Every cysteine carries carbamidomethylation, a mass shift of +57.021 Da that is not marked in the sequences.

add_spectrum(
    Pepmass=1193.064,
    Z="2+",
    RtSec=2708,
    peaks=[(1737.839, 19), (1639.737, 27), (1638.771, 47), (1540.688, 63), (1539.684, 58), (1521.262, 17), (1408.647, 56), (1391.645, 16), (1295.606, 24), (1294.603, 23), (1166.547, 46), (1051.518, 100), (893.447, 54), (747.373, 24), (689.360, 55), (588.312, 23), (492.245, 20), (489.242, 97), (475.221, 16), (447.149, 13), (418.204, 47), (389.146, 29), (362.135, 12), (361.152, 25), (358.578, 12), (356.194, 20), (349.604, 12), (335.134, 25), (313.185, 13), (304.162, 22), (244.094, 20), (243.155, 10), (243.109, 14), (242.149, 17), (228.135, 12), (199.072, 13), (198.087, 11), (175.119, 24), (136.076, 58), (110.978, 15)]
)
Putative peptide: YN[Deamidated]GAIQVVMNQDGTGFTVANER
Reliability: uncertain
Alternatives: YNGAIQ[Deamidated]VVMNQDGTGFTVANER, uncertain
Taxon: Homo sapiens
Explained peaks, taking the likeliest candidate:
136.076 Imm-Y
175.119 y1
228.135 internal-QV
242.149 internal-IQ
243.109 internal-NQ
244.094 internal-QD
304.162 y2
313.185 internal-AIQ
389.146 b4-H2O
418.204 y3
489.242 y4
588.312 y5
689.360 y6
747.373 b7
893.447 y8
1051.518 y10
1166.547 y11
1294.603 y12
1295.606 y12 M+1
1391.645 b13
1408.647 y13
1539.684 y14
1540.688 y14 M+1
1638.771 y15
1737.839 y16

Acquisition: The specimen is from Homo sapiens. Protein digestion was performed with trypsin. Fragmentation: HCD.